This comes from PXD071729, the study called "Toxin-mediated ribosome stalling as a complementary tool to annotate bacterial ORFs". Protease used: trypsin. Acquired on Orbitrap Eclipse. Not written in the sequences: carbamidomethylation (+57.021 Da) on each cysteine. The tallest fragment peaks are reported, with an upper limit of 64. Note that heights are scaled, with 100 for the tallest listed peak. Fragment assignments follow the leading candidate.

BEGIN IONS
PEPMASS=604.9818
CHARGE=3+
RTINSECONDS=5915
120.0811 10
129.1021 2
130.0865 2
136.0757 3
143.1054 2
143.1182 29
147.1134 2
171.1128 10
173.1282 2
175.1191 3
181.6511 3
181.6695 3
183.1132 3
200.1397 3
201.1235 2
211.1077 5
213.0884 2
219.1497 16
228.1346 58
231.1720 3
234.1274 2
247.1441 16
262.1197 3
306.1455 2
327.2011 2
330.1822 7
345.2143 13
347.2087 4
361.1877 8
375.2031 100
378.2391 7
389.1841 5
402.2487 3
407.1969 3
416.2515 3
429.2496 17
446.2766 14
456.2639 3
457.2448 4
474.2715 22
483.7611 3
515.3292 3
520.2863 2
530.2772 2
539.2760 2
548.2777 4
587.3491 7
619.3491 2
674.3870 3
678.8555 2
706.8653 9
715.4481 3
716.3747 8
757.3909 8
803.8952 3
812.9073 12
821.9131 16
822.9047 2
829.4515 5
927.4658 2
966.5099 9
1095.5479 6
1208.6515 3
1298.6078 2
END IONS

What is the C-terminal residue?
Lysine (K)

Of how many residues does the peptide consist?
16 residues long.

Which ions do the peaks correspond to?
- 147.1134: y1 +K
- 345.2143: y3 +PT
- 416.2515: y4 +A
- 716.3747: y6 +WN
- 829.4515: y7 +L
- 966.5099: y8 +H
- 483.7611: y8 2+
- 1095.5479: y9 +E
- 548.2777: y9 2+
- 1208.6515: y10 +L
- 706.8653: y12 2+ +GF
- 757.3909: y13 2+ +T
- 821.9131: y14 2+ +E
- 171.1128: b2 +AV
- 129.1021: y1-H2O
- 130.0865: y1-NH3
- 327.2011: y3-H2O
- 539.2760: y9-H2O 2+
- 812.9073: y14-H2O 2+
- 143.1182: a2
- 306.1455: TGF internal
- 120.0811: imm F

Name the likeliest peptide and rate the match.
1. AVETGFLEHLWNAPTK | 99%

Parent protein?
Argininosuccinate synthase (argG, P9WPW7), residues 184 to 199.

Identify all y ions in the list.
y1, y3, y4, y6, y7, y8, y9, y10, y12, y13 and y14.

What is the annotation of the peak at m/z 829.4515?
The m/z 829.4515 peak is y7, meaning the last 7 residues (LWNAPTK), charge 1+.

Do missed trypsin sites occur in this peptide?
Zero missed sites.